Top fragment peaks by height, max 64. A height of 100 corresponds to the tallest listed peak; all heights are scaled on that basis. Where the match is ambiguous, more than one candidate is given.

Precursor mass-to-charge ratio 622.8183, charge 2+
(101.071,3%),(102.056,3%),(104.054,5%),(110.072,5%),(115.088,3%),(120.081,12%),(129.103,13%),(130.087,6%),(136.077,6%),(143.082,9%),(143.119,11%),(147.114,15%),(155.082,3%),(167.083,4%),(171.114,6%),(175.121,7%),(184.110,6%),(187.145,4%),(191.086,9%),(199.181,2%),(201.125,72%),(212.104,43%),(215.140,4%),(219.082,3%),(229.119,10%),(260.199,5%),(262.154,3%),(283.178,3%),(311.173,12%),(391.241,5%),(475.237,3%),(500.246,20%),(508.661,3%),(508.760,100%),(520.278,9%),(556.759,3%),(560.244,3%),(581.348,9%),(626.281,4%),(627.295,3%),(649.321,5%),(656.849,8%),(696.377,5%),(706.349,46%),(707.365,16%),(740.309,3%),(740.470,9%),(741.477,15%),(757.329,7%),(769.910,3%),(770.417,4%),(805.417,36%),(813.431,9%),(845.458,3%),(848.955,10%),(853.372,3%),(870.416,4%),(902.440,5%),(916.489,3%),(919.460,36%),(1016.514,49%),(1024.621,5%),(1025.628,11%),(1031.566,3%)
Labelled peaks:
| m/z | ion |
|---|---|
| 147.114 | y1+ +K |
| 260.199 | y2+ +L |
| 391.241 | y3+ +M |
| 520.278 | y4+ +E |
| 649.321 | y5+ +E |
| 706.349 | y6+ +G |
| 805.417 | y7+ +V |
| 919.460 | y8+ +N |
| 1016.514 | y9+ +P |
| 508.760 | y9++ |
| 229.119 | b2+ +DI |
| 129.103 | y1-H2O+ |
| 130.087 | y1-NH3+ |
| 902.440 | y8-NH3+ |
| 500.246 | y9-NH3++ |
| 201.125 | a2+ |
| 184.110 | internal PN-CO |
| 212.104 | internal PN |
| 311.173 | internal PNV |
| 626.281 | internal PNVGEE |
| 102.056 | Imm-E |
| 104.054 | Imm-M |
Candidate sequences:
#1 DIPNVGEEMLK (0.99)
Calculated monoisotopic mass: 1243.6118 Da
Precursor mass error: +8.2 ppm
Backbone bonds with an ion: 9 of 10
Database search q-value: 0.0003
Protein: DNA-directed RNA polymerase subunit beta (rpoB, A0A4P6HLU9)
Order not fixed by the main ion series: D1-I2

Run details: Conditions of this sample: material: cells; genotype: wild type; treatment: electron donor: methanol; dose: 20 mM; medium: sulfate basal medium with cobalt and vitamin B12; time: mid-exponential phase. Cleaved with trypsin. Mass spectrometer: Orbitrap Exploris 480. Fragmentation method: HCD.